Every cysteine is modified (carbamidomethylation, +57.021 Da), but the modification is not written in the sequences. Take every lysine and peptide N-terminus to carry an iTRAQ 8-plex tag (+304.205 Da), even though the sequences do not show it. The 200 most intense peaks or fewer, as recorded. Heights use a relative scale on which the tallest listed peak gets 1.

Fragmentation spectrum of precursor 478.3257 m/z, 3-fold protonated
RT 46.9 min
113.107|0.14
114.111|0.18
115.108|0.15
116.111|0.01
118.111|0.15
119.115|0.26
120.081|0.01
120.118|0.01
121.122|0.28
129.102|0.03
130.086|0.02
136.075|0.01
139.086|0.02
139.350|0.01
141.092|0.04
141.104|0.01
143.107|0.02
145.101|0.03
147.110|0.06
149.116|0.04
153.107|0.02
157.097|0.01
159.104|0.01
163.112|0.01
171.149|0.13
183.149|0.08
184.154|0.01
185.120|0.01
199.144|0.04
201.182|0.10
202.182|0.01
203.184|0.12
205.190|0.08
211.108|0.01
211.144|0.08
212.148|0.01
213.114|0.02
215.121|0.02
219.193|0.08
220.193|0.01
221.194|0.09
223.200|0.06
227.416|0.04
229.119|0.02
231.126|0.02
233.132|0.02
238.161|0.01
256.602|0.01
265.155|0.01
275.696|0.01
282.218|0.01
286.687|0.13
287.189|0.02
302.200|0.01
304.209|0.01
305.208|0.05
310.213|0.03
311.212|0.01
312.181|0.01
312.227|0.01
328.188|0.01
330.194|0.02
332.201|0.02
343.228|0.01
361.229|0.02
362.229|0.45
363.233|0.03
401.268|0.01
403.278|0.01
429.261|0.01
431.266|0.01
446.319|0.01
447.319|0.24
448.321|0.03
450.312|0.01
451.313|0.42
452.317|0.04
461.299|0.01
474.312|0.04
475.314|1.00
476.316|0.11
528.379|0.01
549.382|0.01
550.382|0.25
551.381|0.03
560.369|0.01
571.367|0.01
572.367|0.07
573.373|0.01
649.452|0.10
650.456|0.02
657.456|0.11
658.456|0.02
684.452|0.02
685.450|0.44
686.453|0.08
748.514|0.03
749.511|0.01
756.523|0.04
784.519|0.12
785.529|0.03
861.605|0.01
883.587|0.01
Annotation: y1 +K (451.31); y2 +V (550.38); y2^2 (275.70); y3 +V (649.45); y4 +V (748.51); y5 +L (861.61); b1 +G (362.23); b2 +I (475.31); b3 +P (572.37); b4 +L (685.45); b5 +V (784.52); b6 +V (883.59); a2 (447.32); a4 (657.46); a5 (756.52); int. VV-CO (171.15); int. IP-CO (183.15); int. VV (199.14); int. IP (211.14); int. PLV (310.21); int. LVV (312.23); tag ion (305.21); reporter ion (113.11); reporter ion (114.11); reporter ion (115.11); reporter ion (116.11); reporter ion (118.11); reporter ion (119.12); reporter ion (120.12); reporter ion (121.12); int. IP-CO 13C (184.15); int. IP 13C (212.15); b1 13C (363.23); a2 13C (448.32); y1 13C (452.32); b2 13C (476.32); y2 13C (551.38); b3 13C (573.37); y3 13C (650.46); a4 13C (658.46); b4 13C (686.45); y4 13C (749.51); b5 13C (785.53)
Candidate peptides:
1. GIPLVVVK	almost certain, 99%
PTMs: only the fixed ones | Chemical formula: C54[13C]14H121N15[15N]2O15 | Theoretical neutral mass: 1431.9638 Da | Intensity explained: 78% | Bonds covered: 7 of 7 | Source protein: Aminopeptidase (ERAP2, A0A452F430) | Position in protein: 546-553 | Organism: Capra hircus | Residues the ladder does not order: none

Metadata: This one is from Capra hircus. Sample conditions: strain: Anhui white goat; material: ovary; itraq mix: prepubertal and pubertal ovaries. enzyme=trypsin. Tandem mass spectra were obtained on Q Exactive HF.